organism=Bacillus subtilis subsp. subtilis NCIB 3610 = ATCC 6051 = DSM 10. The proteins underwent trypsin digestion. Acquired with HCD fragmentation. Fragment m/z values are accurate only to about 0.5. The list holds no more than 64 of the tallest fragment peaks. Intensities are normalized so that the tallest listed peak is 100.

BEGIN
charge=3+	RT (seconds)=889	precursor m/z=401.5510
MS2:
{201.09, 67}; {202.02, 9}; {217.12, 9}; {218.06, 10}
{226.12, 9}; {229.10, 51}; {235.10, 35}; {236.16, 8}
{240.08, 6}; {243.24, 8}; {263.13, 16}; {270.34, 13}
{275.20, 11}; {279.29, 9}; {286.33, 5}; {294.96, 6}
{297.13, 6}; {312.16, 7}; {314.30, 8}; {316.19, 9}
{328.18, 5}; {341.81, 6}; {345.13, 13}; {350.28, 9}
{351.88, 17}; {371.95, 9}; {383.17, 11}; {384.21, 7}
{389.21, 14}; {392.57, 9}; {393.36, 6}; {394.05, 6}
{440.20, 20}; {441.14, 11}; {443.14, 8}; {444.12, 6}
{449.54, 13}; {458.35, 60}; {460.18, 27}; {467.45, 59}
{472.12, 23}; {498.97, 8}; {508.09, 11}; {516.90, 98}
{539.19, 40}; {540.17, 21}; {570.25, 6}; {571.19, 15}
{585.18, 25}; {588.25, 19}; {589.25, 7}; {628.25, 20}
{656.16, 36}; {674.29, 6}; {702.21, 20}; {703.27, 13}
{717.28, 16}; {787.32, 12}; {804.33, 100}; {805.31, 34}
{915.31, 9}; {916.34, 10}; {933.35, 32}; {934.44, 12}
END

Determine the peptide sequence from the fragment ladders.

With m/z 401.5510 and charge 3+, the precursor has a neutral mass of 1201.631 Da.

y-ion ladder, read starting at the C-terminus, from H2O plus a proton (19.018):
y2 275.20: +256.18 = tentatively K/Q + K/Q
y3 389.21: +114.01 = N
y4 460.18: +70.97 = A
y5 588.25: +128.07 = K/Q
y6 717.28: +129.03 = E
y7 804.33: +87.05 = S
y8 933.35: +129.02 = E
Last y -> MH+ (whole peptide): 269.29 = a gap, perhaps L/I + R

The steps fix [269.29 Da]ESE(K/Q)AN[256.18 Da], where a mass stands for residues that they leave open.

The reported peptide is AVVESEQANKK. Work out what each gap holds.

269.29 = AVV (calculated 269.174)
256.18 = KK (calculated 256.190)
Its calculated mass is 1201.630 Da, and the precursor gives 1201.631.

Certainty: very high
Identified fragments: y2 +KK = 275.20, y3 +N = 389.21, y4 +A = 460.18, y5 +Q = 588.25, y6 +E = 717.28, y7 +S = 804.33, y8 +E = 933.35, y8^2 = 467.45, y9^2 +V = 516.90, y4-NH3 = 443.14, y5-NH3 = 571.19, y6-H2O^2 = 350.28, y7-NH3 = 787.32, y8-NH3 = 916.34, y5 iso1 = 589.25, y7 iso1 = 805.31, y8 iso1 = 934.44